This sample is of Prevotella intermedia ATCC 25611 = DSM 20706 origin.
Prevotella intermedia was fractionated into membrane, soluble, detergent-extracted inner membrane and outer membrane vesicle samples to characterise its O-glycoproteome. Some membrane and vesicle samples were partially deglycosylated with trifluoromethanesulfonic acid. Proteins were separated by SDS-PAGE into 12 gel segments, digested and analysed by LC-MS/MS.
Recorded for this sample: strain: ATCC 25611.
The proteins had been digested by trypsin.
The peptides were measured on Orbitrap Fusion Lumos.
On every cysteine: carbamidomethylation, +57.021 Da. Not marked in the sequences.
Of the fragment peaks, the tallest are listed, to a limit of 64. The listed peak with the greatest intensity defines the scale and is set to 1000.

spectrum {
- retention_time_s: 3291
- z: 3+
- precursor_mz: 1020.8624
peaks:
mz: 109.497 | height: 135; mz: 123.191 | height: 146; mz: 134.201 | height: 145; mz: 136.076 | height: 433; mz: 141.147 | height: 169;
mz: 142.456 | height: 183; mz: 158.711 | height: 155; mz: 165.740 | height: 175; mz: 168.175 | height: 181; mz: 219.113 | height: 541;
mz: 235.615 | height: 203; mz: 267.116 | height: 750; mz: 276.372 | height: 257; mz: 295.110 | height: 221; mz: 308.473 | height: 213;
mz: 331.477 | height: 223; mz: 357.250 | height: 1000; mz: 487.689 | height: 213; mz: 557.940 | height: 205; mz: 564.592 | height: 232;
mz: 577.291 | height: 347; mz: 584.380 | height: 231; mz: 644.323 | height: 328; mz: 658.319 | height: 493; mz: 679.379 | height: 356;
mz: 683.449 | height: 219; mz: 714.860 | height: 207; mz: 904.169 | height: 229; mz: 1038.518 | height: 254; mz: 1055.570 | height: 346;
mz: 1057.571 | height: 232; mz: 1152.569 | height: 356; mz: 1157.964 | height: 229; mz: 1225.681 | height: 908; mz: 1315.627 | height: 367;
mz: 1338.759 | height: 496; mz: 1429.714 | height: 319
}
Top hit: YMPPKLENPFDNYIIGLDEGAVNIPLK
P(correct): 0.45
Competing matches: YMPPKLENPFDNYILGLDEGAVNIPLK 0.45
Observed mass: 3059.565 Da
Fragment ions for the leading candidate:
357.250: y3
584.380: y5
683.449: y6
1055.570: y10
1225.681: y12
1338.759: y13
295.110: b2
1315.627: b11-NH3
267.116: a2
679.379: internal-PPKLEN
136.076: Imm-Y